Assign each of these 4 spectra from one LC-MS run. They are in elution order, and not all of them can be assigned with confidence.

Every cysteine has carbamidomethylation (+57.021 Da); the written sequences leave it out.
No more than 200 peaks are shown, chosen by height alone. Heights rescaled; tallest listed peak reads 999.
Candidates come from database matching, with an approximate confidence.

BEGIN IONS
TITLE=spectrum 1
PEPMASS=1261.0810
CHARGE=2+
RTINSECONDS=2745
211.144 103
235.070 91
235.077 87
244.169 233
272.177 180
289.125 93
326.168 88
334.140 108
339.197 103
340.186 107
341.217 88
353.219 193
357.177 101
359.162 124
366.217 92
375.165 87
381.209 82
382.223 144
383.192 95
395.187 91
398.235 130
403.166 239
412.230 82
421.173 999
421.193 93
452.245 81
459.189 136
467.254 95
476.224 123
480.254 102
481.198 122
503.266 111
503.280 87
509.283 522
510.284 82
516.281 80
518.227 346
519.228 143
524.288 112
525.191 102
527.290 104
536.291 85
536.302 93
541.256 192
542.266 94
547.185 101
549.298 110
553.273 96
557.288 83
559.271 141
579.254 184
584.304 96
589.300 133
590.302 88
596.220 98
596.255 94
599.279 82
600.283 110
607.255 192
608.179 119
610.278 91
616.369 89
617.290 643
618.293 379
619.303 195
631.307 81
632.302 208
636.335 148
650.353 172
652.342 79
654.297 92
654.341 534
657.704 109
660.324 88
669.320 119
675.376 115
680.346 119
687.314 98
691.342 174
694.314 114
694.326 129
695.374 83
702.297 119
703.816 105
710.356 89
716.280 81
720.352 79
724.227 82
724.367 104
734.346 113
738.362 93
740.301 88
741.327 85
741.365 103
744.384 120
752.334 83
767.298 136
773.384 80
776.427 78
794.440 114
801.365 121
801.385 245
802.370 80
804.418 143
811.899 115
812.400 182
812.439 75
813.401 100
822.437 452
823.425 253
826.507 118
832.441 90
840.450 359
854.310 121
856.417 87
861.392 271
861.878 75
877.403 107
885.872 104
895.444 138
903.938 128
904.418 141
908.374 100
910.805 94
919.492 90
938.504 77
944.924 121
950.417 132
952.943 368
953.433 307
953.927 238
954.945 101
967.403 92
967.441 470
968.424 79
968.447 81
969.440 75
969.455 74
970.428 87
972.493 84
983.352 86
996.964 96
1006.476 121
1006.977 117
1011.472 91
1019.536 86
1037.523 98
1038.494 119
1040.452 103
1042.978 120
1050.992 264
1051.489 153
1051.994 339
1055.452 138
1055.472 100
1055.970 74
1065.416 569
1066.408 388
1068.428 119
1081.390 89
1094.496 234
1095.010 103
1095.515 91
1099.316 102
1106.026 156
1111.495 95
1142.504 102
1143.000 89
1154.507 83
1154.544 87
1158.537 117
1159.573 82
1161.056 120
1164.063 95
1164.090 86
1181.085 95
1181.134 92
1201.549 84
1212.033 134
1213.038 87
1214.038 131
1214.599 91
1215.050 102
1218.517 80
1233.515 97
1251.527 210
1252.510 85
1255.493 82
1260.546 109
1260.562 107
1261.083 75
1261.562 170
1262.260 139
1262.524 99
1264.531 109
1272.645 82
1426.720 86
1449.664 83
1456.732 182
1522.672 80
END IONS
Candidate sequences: {"SM(+15.99)VSPVPSPTGTISVPNSCPAS(+79.97)PR": "confident"}
Modifications: oxidation on M2 and phosphorylation on S22
Precursor mass error: +3.4 ppm
Matched intensity: 33%
Observed mass: 2520.147 Da
Interpreted peaks: b2 at 235.08, y2 at 272.18, b3 at 334.14, b4-CH4SO at 357.18, int(PSPT) at 383.19, b4-H2O at 403.17, y4-H3PO4 at 412.23, b4 at 421.17, y5-H3PO4 at 509.28, y5-H3PO4 isotope at 510.28, b5 at 518.23, b5 isotope at 519.23, int(PTGTIS) at 557.29, a6 at 589.30, a6 isotope at 590.30, b6-H2O at 599.28, y5 at 607.26, b6 at 617.29, b6 isotope at 618.29, b7-CH4SO at 650.35, y6-H3PO4 at 669.32, y6 at 767.30, a8 at 773.38, b8 at 801.39, y16-H3PO4++ at 811.90, y16-H3PO4++ isotope at 812.40, y7 at 854.31, y18-H3PO4++ at 903.94, y17++ at 904.42, y18++ at 952.94, y9-H3PO4 at 967.44, y9-H3PO4 isotope at 968.45, y9-H3PO4 2nd isotope at 969.46, b11-H2O at 1038.49, y20++ at 1050.99, y20++ isotope at 1051.49, y20++ 2nd isotope at 1051.99, y9 at 1065.42, y21++ at 1094.50, y11-H2O at 1233.52, y11 at 1251.53, b15 at 1456.73, y14 at 1522.67

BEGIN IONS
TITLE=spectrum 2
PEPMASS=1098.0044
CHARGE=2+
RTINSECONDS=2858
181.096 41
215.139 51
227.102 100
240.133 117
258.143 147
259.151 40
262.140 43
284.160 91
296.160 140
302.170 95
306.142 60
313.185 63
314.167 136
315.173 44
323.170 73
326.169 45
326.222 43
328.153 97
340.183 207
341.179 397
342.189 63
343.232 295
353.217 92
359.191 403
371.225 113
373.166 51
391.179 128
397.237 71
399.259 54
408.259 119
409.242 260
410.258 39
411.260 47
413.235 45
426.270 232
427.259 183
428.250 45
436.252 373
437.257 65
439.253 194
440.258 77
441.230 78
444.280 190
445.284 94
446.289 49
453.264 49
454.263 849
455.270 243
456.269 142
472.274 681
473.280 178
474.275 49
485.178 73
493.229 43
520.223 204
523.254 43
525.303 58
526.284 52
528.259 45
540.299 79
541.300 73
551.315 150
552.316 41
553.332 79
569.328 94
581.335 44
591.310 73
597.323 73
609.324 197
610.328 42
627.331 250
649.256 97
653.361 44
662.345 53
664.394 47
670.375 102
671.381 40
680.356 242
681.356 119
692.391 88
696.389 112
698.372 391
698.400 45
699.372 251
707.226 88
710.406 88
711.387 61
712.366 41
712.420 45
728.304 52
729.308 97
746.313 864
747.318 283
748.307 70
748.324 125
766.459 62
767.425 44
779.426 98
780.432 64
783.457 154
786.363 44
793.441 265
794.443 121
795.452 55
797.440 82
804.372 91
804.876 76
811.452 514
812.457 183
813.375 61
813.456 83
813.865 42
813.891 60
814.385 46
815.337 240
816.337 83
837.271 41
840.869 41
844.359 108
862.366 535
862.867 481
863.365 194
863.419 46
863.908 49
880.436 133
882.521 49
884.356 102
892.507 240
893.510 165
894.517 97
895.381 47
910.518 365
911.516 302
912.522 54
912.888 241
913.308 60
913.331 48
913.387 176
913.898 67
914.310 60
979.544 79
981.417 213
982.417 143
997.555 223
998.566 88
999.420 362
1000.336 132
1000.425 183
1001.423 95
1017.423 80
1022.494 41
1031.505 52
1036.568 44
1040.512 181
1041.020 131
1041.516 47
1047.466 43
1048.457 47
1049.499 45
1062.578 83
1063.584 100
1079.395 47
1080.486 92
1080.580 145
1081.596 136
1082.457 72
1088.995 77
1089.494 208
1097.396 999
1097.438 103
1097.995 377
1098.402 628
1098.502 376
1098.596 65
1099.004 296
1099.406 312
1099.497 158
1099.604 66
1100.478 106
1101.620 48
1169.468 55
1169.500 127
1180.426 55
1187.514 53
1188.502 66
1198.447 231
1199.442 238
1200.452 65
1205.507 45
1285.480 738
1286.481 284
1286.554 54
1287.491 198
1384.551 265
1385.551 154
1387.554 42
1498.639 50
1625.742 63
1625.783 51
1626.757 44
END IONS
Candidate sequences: {"LGSLTPEIVSTPSS(+79.97)PEEEDK": "fairly confident"}
Modifications: phosphorylation on S14
Precursor mass error: +0.6 ppm
Matched intensity: 64%
Observed mass: 2193.994 Da
Interpreted peaks: int(LT) at 215.14, int(PE) at 227.10, b3-H2O at 240.13, b3 at 258.14, y2 at 262.14, int(SLT-H2O) at 284.16, int(SLT) at 302.17, int(PEI) at 340.18, a4 at 343.23, b4-H2O at 353.22, int(GSLT) at 359.19, b4 at 371.23, y3-H2O at 373.17, y3 at 391.18, int(PEIV) at 439.25, int(PEIV) isotope at 440.26, int(LTPE) at 441.23, a5 at 444.28, a5 isotope at 445.28, a5 2nd isotope at 446.29, b5-H2O at 454.26, b5-H2O isotope at 455.27, b5 at 472.27, b5 isotope at 473.28, y4 at 520.22, int(PEIVS) at 526.28, b6-H2O at 551.32, b6-H2O isotope at 552.32, b6 at 569.33, int(PEIVST) at 627.33, y5 at 649.26, a7 at 670.38, a7 isotope at 671.38, b7-H2O at 680.36, b7-H2O isotope at 681.36, b7 at 698.37, b7 isotope at 699.37, int(PSS(+79.97)PEE) at 707.23, y6-H2O at 728.30, y6 at 746.31, y6 isotope at 747.32, y6 2nd isotope at 748.32, a8 at 783.46, b8-H2O at 793.44, b8-H2O isotope at 794.44, b8-H2O 2nd isotope at 795.45, b8 at 811.45, b8 isotope at 812.46, y15-H3PO4++ at 813.38, b8 2nd isotope at 813.46, y7-H3PO4 at 815.34, y7-H3PO4 isotope at 816.34, y15++ at 862.37, y15++ isotope at 862.87, y15++ 2nd isotope at 863.37, y16-H3PO4++ at 863.91, a9 at 882.52, b9-H2O at 892.51, b9-H2O isotope at 893.51, b9-H2O 2nd isotope at 894.52, b9 at 910.52, b9 isotope at 911.52, b9 2nd isotope at 912.52, y16++ at 912.89, y7 at 913.31, y16++ isotope at 913.39, b10-H2O at 979.54, b10 at 997.56, b10 isotope at 998.57, y9-H3PO4 at 999.42, y8 at 1000.34, y9-H3PO4 isotope at 1000.43, y9-H3PO4 2nd isotope at 1001.42, y9-H2O at 1079.40, b11-H2O at 1080.58, precursor-H2O++ at 1089.00, precursor-NH3++ at 1089.49, precursor++ at 1098.00, precursor++ isotope at 1098.50, precursor++ 2nd isotope at 1099.00, precursor++ 3rd isotope at 1099.50, y10-H3PO4 at 1100.48, y10-H2O at 1180.43, y11-H3PO4 at 1187.51, y10 at 1198.45, y10 isotope at 1199.44, y10 2nd isotope at 1200.45, y11 at 1285.48, y11 isotope at 1286.48, y12-H3PO4 at 1286.55, y11 2nd isotope at 1287.49, y12 at 1384.55, y12 isotope at 1385.55, y15-H3PO4 at 1625.74, y15-H3PO4 isotope at 1626.76

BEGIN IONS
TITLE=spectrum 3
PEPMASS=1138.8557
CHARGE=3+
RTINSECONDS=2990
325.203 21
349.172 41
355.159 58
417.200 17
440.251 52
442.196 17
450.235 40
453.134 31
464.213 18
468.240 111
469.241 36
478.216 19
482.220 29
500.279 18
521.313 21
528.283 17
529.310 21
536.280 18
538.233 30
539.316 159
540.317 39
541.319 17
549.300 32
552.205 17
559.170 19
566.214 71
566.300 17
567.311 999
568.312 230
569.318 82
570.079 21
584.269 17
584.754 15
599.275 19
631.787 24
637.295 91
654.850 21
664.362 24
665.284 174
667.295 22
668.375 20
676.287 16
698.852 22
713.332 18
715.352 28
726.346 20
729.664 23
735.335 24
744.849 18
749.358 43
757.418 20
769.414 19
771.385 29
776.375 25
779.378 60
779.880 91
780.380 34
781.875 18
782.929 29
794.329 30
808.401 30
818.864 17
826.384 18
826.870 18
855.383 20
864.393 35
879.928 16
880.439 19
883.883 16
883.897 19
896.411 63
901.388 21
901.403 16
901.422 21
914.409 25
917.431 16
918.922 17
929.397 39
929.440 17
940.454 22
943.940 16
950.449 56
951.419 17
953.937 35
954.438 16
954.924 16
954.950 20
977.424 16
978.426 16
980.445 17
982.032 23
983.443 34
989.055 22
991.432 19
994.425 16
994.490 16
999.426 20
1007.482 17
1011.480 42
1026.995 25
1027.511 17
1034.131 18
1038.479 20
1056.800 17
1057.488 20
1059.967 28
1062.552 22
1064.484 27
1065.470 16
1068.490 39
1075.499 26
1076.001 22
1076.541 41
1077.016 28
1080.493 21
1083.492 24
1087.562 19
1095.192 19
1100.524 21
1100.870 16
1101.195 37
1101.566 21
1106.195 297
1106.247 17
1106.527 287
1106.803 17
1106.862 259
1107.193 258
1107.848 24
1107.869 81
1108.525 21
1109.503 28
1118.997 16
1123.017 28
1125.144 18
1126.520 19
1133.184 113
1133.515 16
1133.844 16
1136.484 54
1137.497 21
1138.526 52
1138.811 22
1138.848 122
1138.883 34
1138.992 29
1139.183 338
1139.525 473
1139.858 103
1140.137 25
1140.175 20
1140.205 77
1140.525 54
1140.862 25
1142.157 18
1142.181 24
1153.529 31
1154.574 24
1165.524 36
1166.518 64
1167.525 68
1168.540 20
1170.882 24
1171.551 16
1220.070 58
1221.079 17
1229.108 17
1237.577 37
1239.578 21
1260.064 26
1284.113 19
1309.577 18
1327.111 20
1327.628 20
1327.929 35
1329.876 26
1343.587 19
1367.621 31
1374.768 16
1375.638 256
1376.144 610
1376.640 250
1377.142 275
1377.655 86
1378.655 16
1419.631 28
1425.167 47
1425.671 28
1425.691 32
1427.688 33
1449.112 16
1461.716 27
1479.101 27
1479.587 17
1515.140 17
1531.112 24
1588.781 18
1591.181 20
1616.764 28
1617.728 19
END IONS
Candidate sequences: {"LS(+79.97)DGLVPSQGNIEHSADGPPVVTAEDASLEDSK": "fairly confident"}
Modifications: phosphorylation on S2
Precursor mass error: -1.7 ppm
Matched intensity: 62%
Observed mass: 3413.545 Da
Interpreted peaks: y3 at 349.17, b4-H3PO4 at 355.16, b4 at 453.13, b5-H3PO4 at 468.24, b5-H3PO4 isotope at 469.24, y4 at 478.22, b5 at 566.21, b6-H3PO4 at 567.31, b6-H3PO4 isotope at 568.31, b6-H3PO4 2nd isotope at 569.32, a6 at 637.30, b7-H3PO4 at 664.36, b6 at 665.28, b14-H3PO4++ at 715.35, y7 at 749.36, y15++ at 779.38, y15++ isotope at 779.88, y15++ 2nd isotope at 780.38, y8 at 864.39, b18++ at 929.40, b9 at 977.42, b9 isotope at 978.43, b21-H3PO4++ at 1027.00, y10 at 1064.48, y21-H2O++ at 1068.49, b22-H3PO4++ at 1076.54, precursor-H3PO4+++ at 1106.20, precursor-H3PO4+++ isotope at 1106.53, precursor-H3PO4+++ 2nd isotope at 1106.86, precursor-H3PO4+++ 3rd isotope at 1107.19, precursor-NH3+++ at 1133.18, precursor-NH3+++ isotope at 1133.52, precursor-NH3+++ 2nd isotope at 1133.84, precursor+++ at 1138.85, precursor+++ isotope at 1139.18, precursor+++ 2nd isotope at 1139.53, precursor+++ 3rd isotope at 1139.86, y11 at 1165.52, b23-NH3++ at 1167.53, y26++ at 1327.11, y27++ at 1375.64, y27++ isotope at 1376.14, y27++ 2nd isotope at 1376.64, y27++ 3rd isotope at 1377.14, y28++ at 1425.17, y28++ isotope at 1425.67, b31++ at 1591.18

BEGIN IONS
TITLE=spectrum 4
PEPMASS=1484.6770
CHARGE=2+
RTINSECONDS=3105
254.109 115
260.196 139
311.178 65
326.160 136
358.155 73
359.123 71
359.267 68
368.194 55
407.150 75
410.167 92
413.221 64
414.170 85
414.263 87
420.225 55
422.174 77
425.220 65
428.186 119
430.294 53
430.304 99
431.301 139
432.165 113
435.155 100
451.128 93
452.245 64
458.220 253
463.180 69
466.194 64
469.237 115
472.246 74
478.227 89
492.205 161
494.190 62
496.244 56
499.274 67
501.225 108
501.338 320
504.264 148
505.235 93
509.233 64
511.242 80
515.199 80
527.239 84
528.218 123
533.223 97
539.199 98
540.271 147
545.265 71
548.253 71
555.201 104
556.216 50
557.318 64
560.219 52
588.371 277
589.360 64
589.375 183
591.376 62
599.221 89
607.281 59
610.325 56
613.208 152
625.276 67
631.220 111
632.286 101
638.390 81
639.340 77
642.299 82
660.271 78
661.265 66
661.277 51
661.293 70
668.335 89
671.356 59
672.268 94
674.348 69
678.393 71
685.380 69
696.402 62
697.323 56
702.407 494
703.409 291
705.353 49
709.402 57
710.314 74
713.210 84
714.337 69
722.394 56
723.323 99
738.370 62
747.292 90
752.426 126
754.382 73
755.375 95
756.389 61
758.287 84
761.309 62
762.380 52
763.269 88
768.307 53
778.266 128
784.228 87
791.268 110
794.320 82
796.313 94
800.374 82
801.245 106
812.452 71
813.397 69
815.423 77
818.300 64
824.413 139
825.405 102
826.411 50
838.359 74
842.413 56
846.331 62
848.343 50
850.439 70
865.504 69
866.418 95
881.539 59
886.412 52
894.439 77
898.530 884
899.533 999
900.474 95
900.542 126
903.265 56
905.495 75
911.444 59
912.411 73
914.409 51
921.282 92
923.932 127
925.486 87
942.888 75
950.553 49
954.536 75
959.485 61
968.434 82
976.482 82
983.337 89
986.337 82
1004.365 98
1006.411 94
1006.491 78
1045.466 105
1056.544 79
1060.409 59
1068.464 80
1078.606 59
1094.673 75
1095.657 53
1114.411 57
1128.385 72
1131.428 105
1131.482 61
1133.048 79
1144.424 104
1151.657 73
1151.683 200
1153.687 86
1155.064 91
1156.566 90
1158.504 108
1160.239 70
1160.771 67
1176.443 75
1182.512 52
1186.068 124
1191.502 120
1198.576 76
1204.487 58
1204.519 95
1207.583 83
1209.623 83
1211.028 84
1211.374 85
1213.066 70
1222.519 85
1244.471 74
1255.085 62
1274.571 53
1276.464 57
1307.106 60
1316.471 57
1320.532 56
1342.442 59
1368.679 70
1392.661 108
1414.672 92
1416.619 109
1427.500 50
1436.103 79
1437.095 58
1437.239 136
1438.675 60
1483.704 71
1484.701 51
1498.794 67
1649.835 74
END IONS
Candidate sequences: {"TLENSPISSCDTS(+79.97)DTEGPVPVNSAAVLK": "tentative", "TLENSPISSCDTSDT(+79.97)EGPVPVNSAAVLK": "doubtful", "TLENSPISSCDT(+79.97)SDTEGPVPVNSAAVLK": "doubtful", "TLENSPIS(+79.97)SCDTSDTEGPVPVNSAAVLK": "doubtful"}
Observed mass: 2967.339 Da
Interpreted peaks, taking the likeliest candidate: y2 at 260.20, y3 at 359.27, y4 at 430.30, b4 at 458.22, int(PVNSA) at 469.24, y5 at 501.34, b5-H2O at 527.24, b5-NH3 at 528.22, b5 at 545.27, y6 at 588.37, y6 isotope at 589.38, b6-NH3 at 625.28, b6 at 642.30, y7-NH3 at 685.38, y7 at 702.41, y7 isotope at 703.41, b7-NH3 at 738.37, b8-H2O at 824.41, b8-NH3 at 825.41, b8-NH3 isotope at 826.41, b8 at 842.41, y9 at 898.53, y9 isotope at 899.53, y9 2nd isotope at 900.54, b9-H2O at 911.44, b9-NH3 at 912.41, y11 at 1094.67, y12 at 1151.68, b11 at 1204.52

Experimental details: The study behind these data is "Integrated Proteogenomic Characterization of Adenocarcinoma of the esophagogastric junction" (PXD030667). Taxon: Homo sapiens. Tissue ground in liquid nitrogen, Triton X-100 lysis, TCA precipitation, trypsin digestion; IMAC phosphopeptide enrichment for phosphoproteome; nanoElute nanoLC on 25 cm C18 column, timsTOF Pro in PASEF mode. Proteins were subjected to digestion with trypsin.